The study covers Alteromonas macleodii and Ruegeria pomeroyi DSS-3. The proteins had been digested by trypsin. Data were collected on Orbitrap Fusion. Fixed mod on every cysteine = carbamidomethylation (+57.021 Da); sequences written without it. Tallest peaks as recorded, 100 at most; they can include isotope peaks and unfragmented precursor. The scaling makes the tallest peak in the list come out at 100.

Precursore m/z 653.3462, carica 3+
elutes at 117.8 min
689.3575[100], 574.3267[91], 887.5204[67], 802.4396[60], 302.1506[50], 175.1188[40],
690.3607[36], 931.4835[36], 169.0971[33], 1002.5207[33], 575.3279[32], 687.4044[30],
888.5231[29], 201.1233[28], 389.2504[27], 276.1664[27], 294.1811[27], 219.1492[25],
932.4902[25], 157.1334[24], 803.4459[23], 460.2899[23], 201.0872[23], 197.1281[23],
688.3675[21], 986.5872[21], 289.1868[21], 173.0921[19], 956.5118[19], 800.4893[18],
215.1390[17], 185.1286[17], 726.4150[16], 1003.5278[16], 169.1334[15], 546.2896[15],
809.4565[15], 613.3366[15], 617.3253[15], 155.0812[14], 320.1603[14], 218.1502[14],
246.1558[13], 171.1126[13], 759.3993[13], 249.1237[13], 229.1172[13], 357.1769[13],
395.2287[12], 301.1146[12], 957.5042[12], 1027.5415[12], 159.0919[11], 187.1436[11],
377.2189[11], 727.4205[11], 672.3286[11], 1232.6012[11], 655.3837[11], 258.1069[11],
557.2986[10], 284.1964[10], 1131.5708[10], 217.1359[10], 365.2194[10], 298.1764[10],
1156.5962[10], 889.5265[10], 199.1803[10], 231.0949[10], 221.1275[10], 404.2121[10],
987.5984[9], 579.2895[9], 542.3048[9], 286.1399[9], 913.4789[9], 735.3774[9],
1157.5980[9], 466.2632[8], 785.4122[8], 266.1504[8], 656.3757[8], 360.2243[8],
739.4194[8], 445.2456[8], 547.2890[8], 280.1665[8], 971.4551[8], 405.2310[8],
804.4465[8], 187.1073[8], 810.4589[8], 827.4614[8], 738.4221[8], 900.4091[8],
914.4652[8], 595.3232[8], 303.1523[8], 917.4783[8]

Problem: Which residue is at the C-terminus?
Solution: That is arginine (R).

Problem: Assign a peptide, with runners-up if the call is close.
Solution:
  APPVTFLTEAELDNAITR, probability 99%

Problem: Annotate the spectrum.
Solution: 175.1188 (y1), 276.1664 (y2), 389.2504 (y3), 460.2899 (y4), 574.3267 (y5), 689.3575 (y6), 802.4396 (y7), 931.4835 (y8), 1002.5207 (y9), 1131.5708 (y10), 1232.6012 (y11), 169.0971 (b2), 266.1504 (b3), 365.2194 (b4), 466.2632 (b5), 613.3366 (b6), 726.4150 (b7), 827.4614 (b8), 956.5118 (b9), 1027.5415 (b10), 1156.5962 (b11), 557.2986 (y5-NH3), 672.3286 (y6-NH3), 785.4122 (y7-NH3), 913.4789 (y8-H2O), 914.4652 (y8-NH3), 595.3232 (b6-H2O), 809.4565 (b8-H2O), 157.1334 (internal-AI-CO), 169.1334 (internal-PV-CO), 185.1286 (internal-AI), 187.1436 (internal-LT-CO), 197.1281 (internal-PV), 201.0872 (internal-EA), 201.1233 (internal-VT), 215.1390 (internal-LT), 221.1275 (internal-TF-CO), 229.1172 (internal-LD), 249.1237 (internal-TF), 280.1665 (internal-PVT-H2O), 294.1811 (internal-PPV), 298.1764 (internal-PVT), 301.1146 (internal-DNA), 395.2287 (internal-PPVT), 445.2456 (internal-PVTF), 655.3837 (internal-PPVTFL), 575.3279 (y5 13C), 690.3607 (y6 13C), 727.4205 (b7 13C), 803.4459 (y7 13C), 804.4465 (y7 13C2), 810.4589 (b8-H2O 13C), 932.4902 (y8 13C), 1003.5278 (y9 13C), 1157.5980 (b11 13C)
Likely also present: ATFVSLLGLDAAK, charge 2, m/z 653.37; its peaks: 173.0921 (b2), 218.1502 (y2), 289.1868 (y3), 320.1603 (b3), 404.2121 (y4), 687.4044 (y7), 800.4893 (y8), 887.5204 (y9), 986.5872 (y10)